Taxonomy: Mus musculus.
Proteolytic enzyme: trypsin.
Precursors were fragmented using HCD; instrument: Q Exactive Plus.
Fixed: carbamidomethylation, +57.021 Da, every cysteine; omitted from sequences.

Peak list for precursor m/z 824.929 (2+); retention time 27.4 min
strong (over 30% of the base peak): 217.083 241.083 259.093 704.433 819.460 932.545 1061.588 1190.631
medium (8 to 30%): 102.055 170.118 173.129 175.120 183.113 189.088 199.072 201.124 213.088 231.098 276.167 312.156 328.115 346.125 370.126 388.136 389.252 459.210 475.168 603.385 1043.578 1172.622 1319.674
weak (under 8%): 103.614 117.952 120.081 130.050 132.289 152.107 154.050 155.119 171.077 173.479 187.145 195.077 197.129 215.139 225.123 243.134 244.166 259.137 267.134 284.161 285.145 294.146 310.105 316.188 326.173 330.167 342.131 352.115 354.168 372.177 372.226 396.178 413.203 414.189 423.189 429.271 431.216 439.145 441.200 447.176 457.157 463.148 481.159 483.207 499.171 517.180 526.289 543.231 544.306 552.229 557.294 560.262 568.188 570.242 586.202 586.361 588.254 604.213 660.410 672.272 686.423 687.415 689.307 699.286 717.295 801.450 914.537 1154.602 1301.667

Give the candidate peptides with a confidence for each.
ISEEEELDTK(hib)LTR (confidence 90%)

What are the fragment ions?
102.055 (imm. E) | 173.129 (a2) | 175.120 (y1) | 183.113 (b2-H2O) | 187.145 (internal LT-CO) | 189.088 (internal SE-CO) | 197.129 (internal LT-H2O) | 199.072 (internal SE-H2O) | 201.124 (b2) | 215.139 (internal LT) | 217.083 (internal SE) | 225.123 (internal EL-H2O) | 231.098 (internal EE-CO) | 241.083 (internal EE-H2O) | 243.134 (internal EL) | 259.093 (internal EE) | 276.167 (y2) | 312.156 (b3-H2O) | 316.188 (internal TK(hib)) | 328.115 (internal SEE-H2O) | 330.167 (b3) | 346.125 (internal SEE) | 354.168 (internal EEL-H2O) | 370.126 (internal EEE-H2O) | 372.177 (internal EEL) | 372.226 (y3-NH3) | 388.136 (internal EEE) | 389.252 (y3) | 429.271 (internal TK(hib)L) | 431.216 (a4) | 441.200 (b4-H2O) | 459.210 (b4) | 475.168 (internal SEEE) | 517.180 (internal EEEE) | 560.262 (a5) | 570.242 (b5-H2O) | 586.361 (y4-NH3) | 588.254 (b5) | 603.385 (y4) | 686.423 (y5-H2O) | 699.286 (b6-H2O) | 704.433 (y5) | 717.295 (b6) | 801.450 (y6-H2O) | 819.460 (y6) | 914.537 (y7-H2O) | 932.545 (y7) | 1043.578 (y8-H2O) | 1061.588 (y8) | 1172.622 (y9-H2O) | 1190.631 (y9) | 1301.667 (y10-H2O) | 1319.674 (y10)

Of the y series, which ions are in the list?
y1, y2, y3, y4, y5, y6, y7, y8, y9 and y10.

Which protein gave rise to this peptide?
Astrocytic phosphoprotein PEA-15 (Pea15, Q62048), residues 89 to 101.